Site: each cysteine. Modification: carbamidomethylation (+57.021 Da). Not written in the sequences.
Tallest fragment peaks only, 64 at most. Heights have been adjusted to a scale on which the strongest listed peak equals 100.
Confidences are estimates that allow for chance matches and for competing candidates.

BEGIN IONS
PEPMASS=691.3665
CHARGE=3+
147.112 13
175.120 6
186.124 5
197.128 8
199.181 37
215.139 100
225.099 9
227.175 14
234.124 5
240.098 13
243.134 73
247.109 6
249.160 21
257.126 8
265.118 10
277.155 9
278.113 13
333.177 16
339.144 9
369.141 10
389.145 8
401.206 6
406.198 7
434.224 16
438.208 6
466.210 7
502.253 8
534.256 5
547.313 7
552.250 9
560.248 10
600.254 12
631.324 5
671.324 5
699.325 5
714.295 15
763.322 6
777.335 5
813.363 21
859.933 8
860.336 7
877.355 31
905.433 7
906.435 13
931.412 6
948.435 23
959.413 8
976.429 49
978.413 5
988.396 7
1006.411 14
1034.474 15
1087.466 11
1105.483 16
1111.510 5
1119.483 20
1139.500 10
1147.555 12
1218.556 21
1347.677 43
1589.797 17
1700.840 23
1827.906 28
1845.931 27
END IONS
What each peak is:
- y12, 1347.677
- a2, 199.181
- y16-H2O, 1827.906
- y16, 1845.931
- y15-NH3, 1700.840
- y14, 1589.797
- y9, 1034.474
- b2, 227.175
- y1, 147.112
- y10, 1147.555
- y8, 905.433
- y7, 777.335
- y2-H2O, 186.124
- y5, 534.256
Peptide matches:
1. IIQQEISLIEKENSENGK - 99%
Elemental formula: C88H150N24O33 | Precursor mass error: -1.0 ppm | Bonds covered: 9 of 17 | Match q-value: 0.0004 | From protein: Dipeptidyl-peptidase (SAMN05444388_103407, A0A1M5LBB3) | Protein positions: 150-167 | Organism: Flavobacterium johnsoniae | Residues the ladder does not order: E5-I6, S7-L8, E12-N13, S14-G17

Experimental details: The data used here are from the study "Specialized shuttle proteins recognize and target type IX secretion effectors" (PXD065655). Sample species: Flavobacterium johnsoniae. Recorded for this sample: strain: CJ1827 (streptomycin-resistant derivative of ATCC 17061); material: cell lysate; medium: Casitone Yeast Extract (CYE); extract: anti-GFP co-immunoprecipitation after DSSO cross-linking. Proteins were subjected to digestion with trypsin. MS instrument: Q Exactive Plus. Multiply charged fragments may be listed at their singly charged m/z, since the data were charge-deconvoluted.